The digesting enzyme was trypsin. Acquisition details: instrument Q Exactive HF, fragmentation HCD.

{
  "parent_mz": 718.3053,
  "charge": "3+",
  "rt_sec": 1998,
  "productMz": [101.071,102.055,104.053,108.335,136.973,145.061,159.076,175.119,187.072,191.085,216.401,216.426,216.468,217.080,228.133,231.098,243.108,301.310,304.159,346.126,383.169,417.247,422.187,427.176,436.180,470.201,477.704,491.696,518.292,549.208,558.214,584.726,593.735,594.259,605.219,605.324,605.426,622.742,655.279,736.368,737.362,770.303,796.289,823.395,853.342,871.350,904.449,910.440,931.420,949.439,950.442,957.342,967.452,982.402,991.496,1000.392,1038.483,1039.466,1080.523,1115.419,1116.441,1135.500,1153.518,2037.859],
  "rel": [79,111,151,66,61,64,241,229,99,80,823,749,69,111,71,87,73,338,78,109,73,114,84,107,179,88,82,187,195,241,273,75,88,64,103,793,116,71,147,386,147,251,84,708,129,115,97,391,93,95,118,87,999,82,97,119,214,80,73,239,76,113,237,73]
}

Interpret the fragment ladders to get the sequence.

With a charge of 3+, the precursor at m/z 718.3053 amounts to 2151.894 Da as a neutral molecule.

y fragments, read from the C-terminus, starting with one water and one proton (19.018):
y1 175.119: +156.101 = R
y2 304.159: +129.040 = E
y3 417.247: +113.088 = L/I
y4 518.292: +101.045 = T
y5 605.324: +87.032 = S
y6 736.368: +131.044 = M
y7 823.395: +87.027 = S
y8 910.440: +87.045 = S
y9 967.452: +57.012 = G
y10 1038.483: +71.031 = A
y11 1153.518: +115.035 = D
From the final y ion to the full peptide (MH+): 999.38 = an unread stretch

b series, read from the N-terminus, beginning at a proton (1.007):
b2 159.076: +158.069 = a gap consistent with A + S, or G + T
b4 383.169: +224.093 = a gap consistent with H + S
b5 470.201: +87.032 = S
b7 655.279: +185.078 = a gap consistent with A + N, or G + Q
b8 770.303: +115.024 = D
b9 871.350: +101.047 = T
b10 1000.392: +129.042 = E
b11 1115.419: +115.027 = D

These singly charged ions give only part of the sequence: [158.069 Da][224.093 Da]S[185.078 Da]DTEDAGSSMSTLER. Leu and Ile weigh the same, so both are written L.

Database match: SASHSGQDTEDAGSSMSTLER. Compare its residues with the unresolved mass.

158.069: SA, 158.069 by calculation
224.093: SH, 224.091 by calculation
185.078: GQ, 185.080 by calculation
The peptide's calculated mass is 2151.897 Da.

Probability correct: 99%
Peak identities: y9 = 967.452, y5 = 605.324, y7 = 823.395, y8 = 910.440, y6 = 736.368, b11(2+) = 558.214, b8 = 770.303, b11-H2O(2+) = 549.208, b2 = 159.076, b11 = 1115.419, y11 = 1153.518, y1 = 175.119, y10 = 1038.483, y4 = 518.292, b10-H2O(2+) = 491.696, b9(2+) = 436.180, imm. M = 104.053, b7 = 655.279, b9-H2O = 853.342, b10 = 1000.392, y9-NH3 = 950.442, b9 = 871.350, y3 = 417.247, y11-H2O = 1135.500, DT internal = 217.080, imm. E = 102.055, DTE internal = 346.126, b9-H2O(2+) = 427.176, DA internal = 187.072, y9-H2O = 949.439, b5 = 470.201, b12(2+) = 593.735, TE internal = 231.098, b10-H2O = 982.402, imm. Q = 101.071, y2 = 304.159, b12-H2O(2+) = 584.726, b4 = 383.169, SG internal = 145.061